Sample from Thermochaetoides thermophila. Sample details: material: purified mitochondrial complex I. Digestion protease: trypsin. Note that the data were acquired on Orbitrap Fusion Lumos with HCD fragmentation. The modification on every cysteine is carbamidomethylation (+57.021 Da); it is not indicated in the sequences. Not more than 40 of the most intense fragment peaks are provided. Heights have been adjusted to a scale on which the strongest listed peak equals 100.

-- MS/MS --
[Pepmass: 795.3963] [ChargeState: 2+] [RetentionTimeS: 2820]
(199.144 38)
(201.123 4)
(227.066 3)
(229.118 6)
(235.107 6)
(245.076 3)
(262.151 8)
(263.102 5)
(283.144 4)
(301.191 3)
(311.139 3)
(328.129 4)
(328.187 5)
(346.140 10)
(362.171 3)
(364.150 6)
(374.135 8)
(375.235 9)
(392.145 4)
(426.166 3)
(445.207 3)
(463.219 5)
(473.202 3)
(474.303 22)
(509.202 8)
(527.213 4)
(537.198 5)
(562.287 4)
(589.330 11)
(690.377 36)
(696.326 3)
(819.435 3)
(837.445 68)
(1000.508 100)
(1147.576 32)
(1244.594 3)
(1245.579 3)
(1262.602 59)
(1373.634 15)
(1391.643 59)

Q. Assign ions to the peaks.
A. 199.144: b2; 201.123: internal IS; 227.066: internal EN(deam)-H2O; 229.118: internal VE; 235.107: internal N(deam)F-CO; 245.076: internal EN(deam); 262.151: y2; 263.102: internal N(deam)F; 283.144: internal FY-CO; 311.139: internal FY; 328.187: b3; 346.140: internal FTD-H2O; 364.150: internal FTD; 374.135: internal EN(deam)F-H2O; 375.235: y3; 392.145: internal EN(deam)F; 426.166: internal N(deam)FY; 463.219: internal FTDV; 474.303: y4; 527.213: internal YFTD; 589.330: y5; 690.377: y6; 696.326: y11++; 819.435: y7-H2O; 837.445: y7; 1000.508: y8; 1147.576: y9; 1244.594: y10-H2O; 1245.579: y10-NH3; 1262.602: y10; 1373.634: y11-H2O; 1391.643: y11

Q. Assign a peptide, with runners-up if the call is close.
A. VVEN(deam)FYFTDVISR
Match probability: 99%

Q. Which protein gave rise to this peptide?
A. NADH-ubiquinone oxidoreductase 78 kDa subunit, mitochondrial (CTHT_0005960, G0RYA1, Chaetomium thermophilum), residues 699 to 711.

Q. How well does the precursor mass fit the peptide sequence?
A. Taking 795.3959 as the calculated m/z, the error equals +0.5 ppm.